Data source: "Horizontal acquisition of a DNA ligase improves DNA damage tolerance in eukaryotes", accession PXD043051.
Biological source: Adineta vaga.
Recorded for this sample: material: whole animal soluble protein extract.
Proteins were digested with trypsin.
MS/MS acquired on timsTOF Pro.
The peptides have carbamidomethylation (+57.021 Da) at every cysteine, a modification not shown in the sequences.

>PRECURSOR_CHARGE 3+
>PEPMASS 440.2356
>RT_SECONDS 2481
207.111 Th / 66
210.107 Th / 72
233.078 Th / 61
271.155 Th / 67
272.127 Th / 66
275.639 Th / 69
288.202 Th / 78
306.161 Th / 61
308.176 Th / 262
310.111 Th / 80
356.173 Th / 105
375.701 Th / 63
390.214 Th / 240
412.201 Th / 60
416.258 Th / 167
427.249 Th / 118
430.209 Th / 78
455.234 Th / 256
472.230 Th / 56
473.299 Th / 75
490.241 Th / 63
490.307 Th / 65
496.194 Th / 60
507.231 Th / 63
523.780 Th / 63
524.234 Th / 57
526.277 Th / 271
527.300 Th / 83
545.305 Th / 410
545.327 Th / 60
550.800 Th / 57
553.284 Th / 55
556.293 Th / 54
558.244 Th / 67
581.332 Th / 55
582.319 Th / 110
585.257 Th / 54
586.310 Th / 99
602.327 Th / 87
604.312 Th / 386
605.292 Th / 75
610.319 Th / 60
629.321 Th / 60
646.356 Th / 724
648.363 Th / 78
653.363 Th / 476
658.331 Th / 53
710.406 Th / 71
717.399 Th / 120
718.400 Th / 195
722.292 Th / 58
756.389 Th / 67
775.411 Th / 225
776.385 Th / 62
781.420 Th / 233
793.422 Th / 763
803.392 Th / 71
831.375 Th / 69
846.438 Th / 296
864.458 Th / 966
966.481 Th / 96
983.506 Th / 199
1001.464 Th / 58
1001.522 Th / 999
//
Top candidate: FAVHAFTEQIR
Est. probability: 0.99
Error: +1.5 ppm; Intensity explained: 58%; Cleavages seen: 9 of 10; Precursor neutral mass: 1317.685 Da; Order not fixed by the main ion series: I10-R11
Peak assignments: y2+ = 288.202, HAF internal = 356.173, y3+ = 416.258, a4+ = 427.249, b4+ = 455.234, b5+ = 526.277, y4-H2O+ = 527.300, y4+ = 545.305, y9++ = 550.800, y10++ = 586.310, y5-NH3+ = 629.321, y5+ = 646.356, b7-H2O+ = 756.389, y6-H2O+ = 775.411, y6-NH3+ = 776.385, y6+ = 793.422, y7-H2O+ = 846.438, y7+ = 864.458, y8-H2O+ = 983.506, y8+ = 1001.522